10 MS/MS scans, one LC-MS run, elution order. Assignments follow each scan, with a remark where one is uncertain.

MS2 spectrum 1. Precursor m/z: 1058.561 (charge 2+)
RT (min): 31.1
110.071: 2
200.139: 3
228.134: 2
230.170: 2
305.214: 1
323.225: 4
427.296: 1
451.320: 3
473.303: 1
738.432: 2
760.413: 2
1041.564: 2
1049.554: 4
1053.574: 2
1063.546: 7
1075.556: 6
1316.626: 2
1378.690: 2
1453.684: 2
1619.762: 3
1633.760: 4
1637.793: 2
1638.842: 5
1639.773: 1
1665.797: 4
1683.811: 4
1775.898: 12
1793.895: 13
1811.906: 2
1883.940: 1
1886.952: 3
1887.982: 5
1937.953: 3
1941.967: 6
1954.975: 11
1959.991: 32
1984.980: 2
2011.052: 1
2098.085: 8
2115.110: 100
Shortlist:
1. (tmtpro)-NIIHGSDSVESAEK(tmtpro) and a sodium ion in place of a proton (+21.982 Da), position not fixed by the fragments, uncertain
Peaks accounted for:
- 1063.546: b7
- 1665.797: b13
- 1049.554: precursor-H2O(2+)
- 451.320: y1
- 1378.690: b10
- 1053.574: y7
- 110.071: H immonium
- 1453.684: y11-H2O
- 1316.626: y10-H2O
- 738.432: y4
- 305.214: cleaved tag

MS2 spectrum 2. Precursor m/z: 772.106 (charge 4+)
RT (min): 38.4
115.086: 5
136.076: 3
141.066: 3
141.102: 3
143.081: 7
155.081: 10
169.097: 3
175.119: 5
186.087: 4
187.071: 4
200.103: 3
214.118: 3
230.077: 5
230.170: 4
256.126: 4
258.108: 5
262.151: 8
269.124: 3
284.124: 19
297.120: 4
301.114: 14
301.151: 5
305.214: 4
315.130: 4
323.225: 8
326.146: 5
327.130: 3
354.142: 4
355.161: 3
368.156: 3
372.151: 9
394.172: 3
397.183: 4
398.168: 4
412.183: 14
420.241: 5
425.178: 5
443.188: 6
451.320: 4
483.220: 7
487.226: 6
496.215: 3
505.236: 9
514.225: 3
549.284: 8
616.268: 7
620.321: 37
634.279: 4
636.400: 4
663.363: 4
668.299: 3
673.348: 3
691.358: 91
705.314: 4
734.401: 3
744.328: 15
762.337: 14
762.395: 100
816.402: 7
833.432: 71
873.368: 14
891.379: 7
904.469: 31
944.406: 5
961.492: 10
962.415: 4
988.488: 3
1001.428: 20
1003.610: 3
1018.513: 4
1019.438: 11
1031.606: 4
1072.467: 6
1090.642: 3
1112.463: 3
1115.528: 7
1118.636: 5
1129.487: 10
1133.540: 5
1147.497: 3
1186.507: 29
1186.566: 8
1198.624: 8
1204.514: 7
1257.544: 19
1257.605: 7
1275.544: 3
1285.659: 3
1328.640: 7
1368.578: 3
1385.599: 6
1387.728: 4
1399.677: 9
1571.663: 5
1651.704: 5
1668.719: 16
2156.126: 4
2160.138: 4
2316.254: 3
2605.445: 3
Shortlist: unknown

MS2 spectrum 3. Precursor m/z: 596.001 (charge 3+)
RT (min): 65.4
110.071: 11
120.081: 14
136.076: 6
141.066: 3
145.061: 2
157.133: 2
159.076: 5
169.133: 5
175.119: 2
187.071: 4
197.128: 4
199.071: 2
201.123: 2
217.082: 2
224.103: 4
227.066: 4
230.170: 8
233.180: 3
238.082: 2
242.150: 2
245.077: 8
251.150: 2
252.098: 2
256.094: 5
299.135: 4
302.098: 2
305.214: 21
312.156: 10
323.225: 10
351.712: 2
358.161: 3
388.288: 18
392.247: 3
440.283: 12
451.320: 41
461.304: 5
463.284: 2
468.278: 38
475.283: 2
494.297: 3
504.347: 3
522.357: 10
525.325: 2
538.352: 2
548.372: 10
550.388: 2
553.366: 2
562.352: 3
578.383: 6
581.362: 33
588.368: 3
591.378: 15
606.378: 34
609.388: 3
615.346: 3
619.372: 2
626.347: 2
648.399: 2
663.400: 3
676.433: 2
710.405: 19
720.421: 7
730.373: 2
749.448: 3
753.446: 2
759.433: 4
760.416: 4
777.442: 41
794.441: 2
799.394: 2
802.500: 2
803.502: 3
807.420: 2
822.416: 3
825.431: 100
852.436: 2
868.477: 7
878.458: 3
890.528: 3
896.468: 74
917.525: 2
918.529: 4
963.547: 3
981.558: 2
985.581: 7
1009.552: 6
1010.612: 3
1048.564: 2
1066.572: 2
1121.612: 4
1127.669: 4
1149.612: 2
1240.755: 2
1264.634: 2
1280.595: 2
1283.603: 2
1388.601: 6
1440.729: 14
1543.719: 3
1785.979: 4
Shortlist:
1. (tmtpro)-YIEDAIGES(-h2o)AK(tmtpro), uncertain
2. (tmtpro)-YIEDAIGE(-h2o)SAK(tmtpro), outside chance
These differ only in where the modification sits.
Organism: Rattus norvegicus
Peaks accounted for (best match):
- 825.431: b4
- 896.468: b5
- 777.442: y5
- 451.320: y1
- 468.278: b1
- 581.362: b2
- 305.214: cleaved tag
- 710.405: b3
- 591.378: y3
- 440.283: a1
- 522.357: y2
- 245.077: int ED
- 868.477: a5
- 720.421: y4
- 136.076: Y immonium
- 1009.552: b6
- 159.076: int DA-CO
- 256.094: int GES(-h2o)
- 759.433: y5-H2O
- 760.416: y5-NH3
- 227.066: int ED-H2O
- 1785.979: precursor
- 187.071: int DA
- 358.161: int IED
- 878.458: b5-H2O
- 141.066: int S(-h2o)A
- 890.528: y6
- 504.347: y2-H2O
- 351.712: y4-H2O(2+)
- 217.082: int ED-CO
- 807.420: b4-H2O
- 553.366: a2
- 1048.564: b7-H2O
- 1264.634: b9
- 238.082: int GES(-h2o)-H2O
- 1066.572: b7
- 199.071: int ES(-h2o)
- 981.558: a6
- 242.150: int AIG

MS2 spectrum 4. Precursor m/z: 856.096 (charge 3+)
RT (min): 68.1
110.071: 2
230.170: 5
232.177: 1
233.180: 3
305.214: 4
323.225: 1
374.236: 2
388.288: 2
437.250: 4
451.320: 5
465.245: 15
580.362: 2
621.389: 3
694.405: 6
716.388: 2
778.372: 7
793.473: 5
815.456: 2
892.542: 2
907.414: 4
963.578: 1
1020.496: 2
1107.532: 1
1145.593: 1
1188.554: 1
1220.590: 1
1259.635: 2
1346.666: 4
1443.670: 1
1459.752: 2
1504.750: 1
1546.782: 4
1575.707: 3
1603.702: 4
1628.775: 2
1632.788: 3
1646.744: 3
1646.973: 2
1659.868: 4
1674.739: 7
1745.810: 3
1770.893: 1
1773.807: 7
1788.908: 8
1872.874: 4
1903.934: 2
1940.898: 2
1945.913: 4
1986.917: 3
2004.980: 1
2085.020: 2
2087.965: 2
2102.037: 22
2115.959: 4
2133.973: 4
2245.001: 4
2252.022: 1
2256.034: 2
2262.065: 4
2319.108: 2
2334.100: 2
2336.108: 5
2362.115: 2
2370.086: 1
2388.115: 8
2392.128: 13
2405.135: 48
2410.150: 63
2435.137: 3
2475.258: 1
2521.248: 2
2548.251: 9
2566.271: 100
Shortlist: unidentified

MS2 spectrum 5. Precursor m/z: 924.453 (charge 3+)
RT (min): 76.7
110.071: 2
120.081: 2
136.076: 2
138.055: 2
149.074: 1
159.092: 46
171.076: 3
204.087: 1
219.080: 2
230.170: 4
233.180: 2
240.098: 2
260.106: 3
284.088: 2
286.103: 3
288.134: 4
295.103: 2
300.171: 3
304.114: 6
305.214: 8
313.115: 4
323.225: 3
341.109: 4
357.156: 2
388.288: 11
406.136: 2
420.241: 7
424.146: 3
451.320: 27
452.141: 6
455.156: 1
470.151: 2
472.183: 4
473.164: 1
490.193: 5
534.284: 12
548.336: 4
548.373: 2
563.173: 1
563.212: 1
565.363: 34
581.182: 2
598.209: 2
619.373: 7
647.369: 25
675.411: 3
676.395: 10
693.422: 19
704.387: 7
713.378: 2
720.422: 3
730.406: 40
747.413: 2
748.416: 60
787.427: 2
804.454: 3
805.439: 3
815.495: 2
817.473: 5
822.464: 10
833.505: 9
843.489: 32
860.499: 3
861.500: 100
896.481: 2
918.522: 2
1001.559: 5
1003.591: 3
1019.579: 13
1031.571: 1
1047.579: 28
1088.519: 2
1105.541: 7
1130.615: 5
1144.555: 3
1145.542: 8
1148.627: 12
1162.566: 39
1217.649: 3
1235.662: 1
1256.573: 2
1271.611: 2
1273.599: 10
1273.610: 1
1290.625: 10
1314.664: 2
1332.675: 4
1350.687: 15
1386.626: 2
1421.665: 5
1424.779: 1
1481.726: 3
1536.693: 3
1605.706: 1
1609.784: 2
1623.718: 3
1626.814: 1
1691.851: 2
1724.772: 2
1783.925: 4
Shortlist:
1. (tmtpro)-DNLTLWTSDMQGD(-h2o)GEEQNK(tmtpro), uncertain
2. (tmtpro)-DNLTLWTSDMQGDGE(-h2o)EQNK(tmtpro), uncertain
These differ only in where the modification sits.
Organism: Rattus norvegicus
Peaks accounted for (best match):
- 861.500: b5
- 748.416: b4
- 159.092: W immonium
- 730.406: b4-H2O
- 1162.566: y8
- 565.363: y2
- 843.489: b5-H2O
- 1047.579: b6
- 451.320: y1
- 647.369: b3
- 693.422: y3
- 1350.687: b9
- 1019.579: a6
- 1148.627: b7
- 534.284: b2
- 676.395: y3-NH3
- 1290.625: y9
- 822.464: y4
- 1273.599: y9-NH3
- 833.505: a5
- 305.214: cleaved tag
- 1145.542: y8-NH3
- 1105.541: y7
- 619.373: a3
- 420.241: b1
- 304.114: int TSD
- 1421.665: y10
- 490.193: int WTSD
- 1130.615: b7-H2O
- 288.134: int WT
- 341.109: int GD(-h2o)GE
- 1332.675: b9-H2O
- 548.336: y2-NH3
- 675.411: y3-H2O
- 720.422: a4
- 1481.726: b10
- 1144.555: y8-H2O
- 1623.718: y12
- 286.103: int TSD-H2O
- 260.106: int MQ
- 1217.649: b8-H2O
- 804.454: y4-H2O
- 805.439: y4-NH3
- 300.171: int LW
- 1536.693: y11
- 1724.772: y13
- 284.088: int D(-h2o)GE
- 1088.519: y7-NH3
- 1609.784: b11
- 1235.662: b8
- 1605.706: y12-H2O

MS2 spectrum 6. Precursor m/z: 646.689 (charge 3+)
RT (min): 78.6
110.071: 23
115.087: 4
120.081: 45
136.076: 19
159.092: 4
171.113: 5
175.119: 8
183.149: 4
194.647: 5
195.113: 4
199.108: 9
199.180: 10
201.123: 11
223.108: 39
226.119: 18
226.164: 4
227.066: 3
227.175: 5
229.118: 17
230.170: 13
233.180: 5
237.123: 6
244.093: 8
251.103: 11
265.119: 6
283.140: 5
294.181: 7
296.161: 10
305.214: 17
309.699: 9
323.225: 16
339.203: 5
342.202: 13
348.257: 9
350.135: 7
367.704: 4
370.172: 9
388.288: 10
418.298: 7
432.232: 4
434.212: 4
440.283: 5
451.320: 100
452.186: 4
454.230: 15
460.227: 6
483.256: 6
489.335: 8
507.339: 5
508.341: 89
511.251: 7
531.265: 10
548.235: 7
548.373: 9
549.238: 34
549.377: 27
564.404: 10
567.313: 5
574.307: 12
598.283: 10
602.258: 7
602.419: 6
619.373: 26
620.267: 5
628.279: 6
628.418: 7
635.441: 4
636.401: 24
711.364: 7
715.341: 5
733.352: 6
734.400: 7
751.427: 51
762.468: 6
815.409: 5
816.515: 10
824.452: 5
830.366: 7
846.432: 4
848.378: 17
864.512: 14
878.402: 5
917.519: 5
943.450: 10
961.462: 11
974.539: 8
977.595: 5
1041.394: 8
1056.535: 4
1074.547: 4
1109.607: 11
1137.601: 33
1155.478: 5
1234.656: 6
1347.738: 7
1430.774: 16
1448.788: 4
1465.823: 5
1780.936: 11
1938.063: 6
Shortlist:
1. SYSGPQIDILIDQGK(tmtpro), secure
Molecular formula: C80[13C]7H141N19[15N]2O28; Organism: Rattus norvegicus
Peaks accounted for:
- 451.320: y1
- 508.341: y2
- 751.427: y4
- 223.108: a2
- 619.373: y3-NH3
- 636.401: y3
- 136.076: Y immonium
- 848.378: b8
- 305.214: cleaved tag
- 454.230: int PQID
- 864.512: y5
- 342.202: int IDI
- 251.103: b2
- 961.462: b9
- 943.450: b9-H2O
- 370.172: int SGPQ
- 830.366: b8-H2O
- 734.400: y4-NH3
- 602.258: b6-H2O
- 733.352: b7
- 715.341: b7-H2O
- 977.595: y6
- 283.140: int GPQ
- 567.313: int PQIDI
- 339.203: int PQI
- 620.267: b6
- 1056.535: b10-H2O
- 226.164: y1(2+)
- 367.704: y4-NH3(2+)
- 1074.547: b10

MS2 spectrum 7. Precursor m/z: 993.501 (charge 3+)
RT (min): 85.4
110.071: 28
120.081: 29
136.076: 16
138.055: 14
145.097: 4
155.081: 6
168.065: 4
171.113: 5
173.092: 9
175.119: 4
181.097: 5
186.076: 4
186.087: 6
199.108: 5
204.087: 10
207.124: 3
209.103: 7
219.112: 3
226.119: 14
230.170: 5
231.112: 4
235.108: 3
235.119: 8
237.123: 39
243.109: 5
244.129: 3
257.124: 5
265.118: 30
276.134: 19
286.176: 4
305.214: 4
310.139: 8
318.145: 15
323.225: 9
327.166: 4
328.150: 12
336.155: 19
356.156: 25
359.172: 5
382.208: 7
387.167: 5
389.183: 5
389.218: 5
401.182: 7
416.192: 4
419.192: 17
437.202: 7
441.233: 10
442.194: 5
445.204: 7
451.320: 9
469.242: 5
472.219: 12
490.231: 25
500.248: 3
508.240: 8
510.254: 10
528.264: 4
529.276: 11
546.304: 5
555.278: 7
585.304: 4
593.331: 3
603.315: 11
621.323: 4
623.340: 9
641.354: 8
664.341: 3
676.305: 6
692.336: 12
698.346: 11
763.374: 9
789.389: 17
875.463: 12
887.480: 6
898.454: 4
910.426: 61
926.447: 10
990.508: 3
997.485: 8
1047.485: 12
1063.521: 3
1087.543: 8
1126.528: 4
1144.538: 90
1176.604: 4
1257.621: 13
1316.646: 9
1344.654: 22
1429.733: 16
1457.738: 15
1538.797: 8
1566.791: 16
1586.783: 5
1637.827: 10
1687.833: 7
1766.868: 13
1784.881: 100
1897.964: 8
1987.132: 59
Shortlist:
1. TYATALGQGAFLPTELSLPHPDTQIHAE, secure
Molecular formula: C134H204N34O43
Peaks accounted for:
- 1784.881: y16
- 1144.538: y10
- 910.426: y8
- 237.123: a2
- 265.118: b2
- 120.081: F immonium
- 110.071: H immonium
- 356.156: y3
- 490.231: b5-H2O
- 1344.654: y12
- 336.155: b3
- 276.134: int GAF
- 419.192: b4-H2O
- 136.076: Y immonium
- 1457.738: y13
- 318.145: b3-H2O
- 226.119: y4-H2O(2+)
- 1766.868: y16-H2O
- 1257.621: y11
- 692.336: int PDTQIH
- 1047.485: y9
- 328.150: int PTE
- 698.346: y6
- 603.315: b6-H2O
- 441.233: int LPTE
- 173.092: int AT
- 235.119: int PH
- 1897.964: y17
- 641.354: int PTELSL
- 508.240: b5
- 310.139: int PTE-H2O
- 209.103: int HA
- 1687.833: y15
- 437.202: b4
- 555.278: int PDTQI
- 155.081: int AT-H2O
- 186.087: int GQ
- 676.305: int PHPDTQ
- 243.109: int GQG
- 199.108: int PT
- 389.218: int GAFL
- 442.194: int PDTQ
- 171.113: int LG
- 1586.783: y14
- 469.242: y4
- 181.097: int PT-H2O
- 257.124: int QGA
- 1126.528: y10-H2O
- 286.176: int TAL
- 621.323: b6
- 528.264: int PTELS
- 145.097: int AT-CO
- 1176.604: b12-H2O
- 235.108: int YA
- 219.112: int AF
- 593.331: a6
- 207.124: int PH-CO
- 1063.521: b11-H2O
- 244.129: int ATA

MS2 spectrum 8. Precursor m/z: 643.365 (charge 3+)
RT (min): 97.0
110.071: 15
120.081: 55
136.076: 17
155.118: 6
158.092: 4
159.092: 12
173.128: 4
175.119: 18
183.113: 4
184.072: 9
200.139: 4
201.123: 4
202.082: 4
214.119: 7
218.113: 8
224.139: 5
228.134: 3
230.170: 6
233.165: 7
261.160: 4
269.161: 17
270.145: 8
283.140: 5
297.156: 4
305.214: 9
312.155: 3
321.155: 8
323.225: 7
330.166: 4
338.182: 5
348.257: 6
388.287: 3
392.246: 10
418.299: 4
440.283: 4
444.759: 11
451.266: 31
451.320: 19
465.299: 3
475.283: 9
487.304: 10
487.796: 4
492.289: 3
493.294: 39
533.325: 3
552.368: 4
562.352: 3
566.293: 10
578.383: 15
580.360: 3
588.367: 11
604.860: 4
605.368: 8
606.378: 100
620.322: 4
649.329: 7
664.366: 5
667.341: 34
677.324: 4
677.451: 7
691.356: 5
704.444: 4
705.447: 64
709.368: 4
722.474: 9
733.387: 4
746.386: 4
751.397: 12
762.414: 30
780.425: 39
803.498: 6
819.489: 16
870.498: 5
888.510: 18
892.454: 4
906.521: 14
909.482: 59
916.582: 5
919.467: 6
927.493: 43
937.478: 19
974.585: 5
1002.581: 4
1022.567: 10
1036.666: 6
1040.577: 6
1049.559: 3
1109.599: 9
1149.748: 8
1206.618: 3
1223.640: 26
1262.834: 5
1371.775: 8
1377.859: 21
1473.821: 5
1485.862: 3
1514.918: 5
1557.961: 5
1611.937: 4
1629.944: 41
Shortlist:
1. (tmtpro)-STLVNS(-h2o)LFLTDLYR, probable
Molecular formula: C83[13C]7H143N19[15N]2O25; Organism: Rattus norvegicus
Peaks accounted for:
- 606.378: b3
- 705.447: b4
- 909.482: y7-H2O
- 120.081: F immonium
- 927.493: y7
- 780.425: y6
- 493.294: b2
- 667.341: y5
- 451.266: y3
- 762.414: y6-H2O
- 1223.640: y10
- 888.510: b6
- 175.119: y1
- 136.076: Y immonium
- 819.489: b5
- 578.383: a3
- 588.367: b3-H2O
- 392.246: b1
- 566.293: y4
- 1022.567: y8-H2O
- 475.283: b2-H2O
- 1109.599: y9
- 305.214: cleaved tag
- 184.072: int NS(-h2o)
- 321.155: y2-NH3
- 677.451: a4
- 649.329: y5-H2O
- 233.165: int LF-CO
- 214.119: int VN
- 1040.577: y8
- 155.118: int S(-h2o)L-CO
- 870.498: b6-H2O
- 283.140: int VNS(-h2o)
- 338.182: y2
- 261.160: int LF
- 330.166: int LTD
- 183.113: int S(-h2o)L
- 158.092: y1-NH3
- 297.156: int NS(-h2o)L
- 312.155: int LTD-H2O
- 465.299: a2
- 1206.618: y10-NH3

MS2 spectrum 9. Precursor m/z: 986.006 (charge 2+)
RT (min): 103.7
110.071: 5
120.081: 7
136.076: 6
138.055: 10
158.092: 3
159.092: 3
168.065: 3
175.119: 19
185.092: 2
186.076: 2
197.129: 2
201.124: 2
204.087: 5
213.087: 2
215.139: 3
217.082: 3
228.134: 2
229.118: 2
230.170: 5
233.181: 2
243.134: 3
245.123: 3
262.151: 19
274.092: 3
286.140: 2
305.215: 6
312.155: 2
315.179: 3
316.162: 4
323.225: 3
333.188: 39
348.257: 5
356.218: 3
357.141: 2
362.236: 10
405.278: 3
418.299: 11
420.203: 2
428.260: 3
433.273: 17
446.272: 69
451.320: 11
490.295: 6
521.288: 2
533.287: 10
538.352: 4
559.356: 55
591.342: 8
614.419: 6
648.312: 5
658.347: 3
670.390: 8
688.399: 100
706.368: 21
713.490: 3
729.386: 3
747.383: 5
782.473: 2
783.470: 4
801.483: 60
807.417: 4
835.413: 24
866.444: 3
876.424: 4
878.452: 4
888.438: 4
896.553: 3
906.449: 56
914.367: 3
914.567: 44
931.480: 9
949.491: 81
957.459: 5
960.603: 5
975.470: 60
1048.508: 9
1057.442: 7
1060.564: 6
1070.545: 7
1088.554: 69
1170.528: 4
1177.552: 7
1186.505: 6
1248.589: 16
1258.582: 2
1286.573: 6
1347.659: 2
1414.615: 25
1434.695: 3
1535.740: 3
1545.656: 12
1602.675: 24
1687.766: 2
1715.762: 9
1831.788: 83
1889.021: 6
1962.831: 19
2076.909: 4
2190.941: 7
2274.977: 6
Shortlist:
1. (tmtpro)-GAGTDEAC(triox)LIEILASR, probable
Molecular formula: C75[13C]7H140N20[15N]2O31S
Peaks accounted for:
- 688.399: y6
- 446.272: y4
- 801.483: y7
- 906.449: b7
- 559.356: y5
- 914.567: y8
- 333.188: y3
- 835.413: b6
- 706.368: b5
- 175.119: y1
- 262.151: y2
- 433.273: b2
- 362.236: b1
- 533.287: y9(2+)
- 591.342: b4
- 670.390: y6-H2O
- 1057.442: b8
- 305.215: cleaved tag
- 490.295: b3
- 783.470: y7-H2O
- 807.417: a6
- 1170.528: b9
- 878.452: a7
- 888.438: b7-H2O
- 316.162: y3-NH3
- 158.092: y1-NH3
- 245.123: y2-NH3
- 356.218: int LIE
- 215.139: int IE-CO
- 405.278: a2
- 243.134: int IE
- 896.553: y8-H2O
- 315.179: y3-H2O
- 217.082: int TD
- 428.260: y4-H2O

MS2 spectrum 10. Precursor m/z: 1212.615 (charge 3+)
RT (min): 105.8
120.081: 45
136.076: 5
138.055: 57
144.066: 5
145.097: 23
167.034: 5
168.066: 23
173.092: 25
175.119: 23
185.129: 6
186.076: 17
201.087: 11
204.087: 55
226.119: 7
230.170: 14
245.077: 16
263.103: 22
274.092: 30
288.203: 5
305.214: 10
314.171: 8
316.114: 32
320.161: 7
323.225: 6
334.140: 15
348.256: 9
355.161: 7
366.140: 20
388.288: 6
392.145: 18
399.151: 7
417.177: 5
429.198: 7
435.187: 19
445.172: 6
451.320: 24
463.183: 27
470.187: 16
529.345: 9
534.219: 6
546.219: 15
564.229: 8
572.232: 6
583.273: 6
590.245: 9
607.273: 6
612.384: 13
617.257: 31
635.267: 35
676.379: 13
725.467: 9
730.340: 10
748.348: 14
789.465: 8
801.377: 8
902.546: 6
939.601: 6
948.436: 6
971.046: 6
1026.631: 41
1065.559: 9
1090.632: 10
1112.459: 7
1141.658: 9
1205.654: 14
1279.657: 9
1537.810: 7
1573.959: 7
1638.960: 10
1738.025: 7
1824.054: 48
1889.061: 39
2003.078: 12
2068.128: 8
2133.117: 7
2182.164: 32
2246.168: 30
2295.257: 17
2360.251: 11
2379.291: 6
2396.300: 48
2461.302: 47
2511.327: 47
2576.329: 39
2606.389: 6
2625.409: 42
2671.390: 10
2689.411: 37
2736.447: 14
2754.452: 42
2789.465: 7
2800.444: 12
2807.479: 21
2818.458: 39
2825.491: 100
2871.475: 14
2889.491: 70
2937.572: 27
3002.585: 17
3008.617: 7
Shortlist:
1. TAFDEAIAELDTLNEDSYK(tmtpro)DSTLIM(ox)QLLR, secure
Molecular formula: C152[13C]7H256N36[15N]2O56S; Organism: Rattus norvegicus
Peaks accounted for:
- 2396.300: y18-CH4SO
- 1824.054: y13-CH4SO
- 2511.327: y19-CH4SO
- 120.081: F immonium
- 1026.631: y9-CH4SO
- 635.267: b6
- 2182.164: y16-CH4SO
- 316.114: int DEA
- 617.257: b6-H2O
- 2246.168: y16
- 2937.572: y23-CH4SO
- 463.183: int AFDE
- 173.092: b2
- 145.097: a2
- 175.119: y1
- 435.187: b4
- 392.145: int FDE
- 2295.257: y17-CH4SO
- 546.219: b5-H2O
- 334.140: int AFD
- 1205.654: y10
- 748.348: b7
- 2871.475: y22-NH3
- 676.379: y5
- 612.384: y5-CH4SO
- 2003.078: y14
- 2800.444: y21-NH3
- 305.214: cleaved tag
- 1090.632: y9
- 2671.390: y20-NH3
- 730.340: b7-H2O
- 725.467: y6-CH4SO
- 1279.657: y19-NH3(2+)
- 1141.658: y10-CH4SO
- 529.345: y4
- 564.229: b5
- 2068.128: y15-CH4SO
- 789.465: y6
- 314.171: int EAI
- 801.377: b8-H2O
- 3008.617: y24-CH4SO
- 429.198: int DEAI
- 320.161: b3
- 1573.959: y11-CH4SO
- 939.601: y8-CH4SO
- 948.436: b9
- 607.273: a6
- 902.546: y7
- 288.203: y2
- 417.177: b4-H2O
- 136.076: Y immonium

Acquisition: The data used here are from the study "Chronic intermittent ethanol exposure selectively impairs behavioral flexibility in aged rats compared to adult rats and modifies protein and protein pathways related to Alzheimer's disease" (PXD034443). Derived from Rattus norvegicus. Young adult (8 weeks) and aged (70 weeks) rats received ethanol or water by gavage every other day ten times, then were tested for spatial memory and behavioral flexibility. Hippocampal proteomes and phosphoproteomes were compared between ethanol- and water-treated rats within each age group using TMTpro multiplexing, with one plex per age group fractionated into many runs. Proteolysis: trypsin. The instrument used was Q Exactive HF.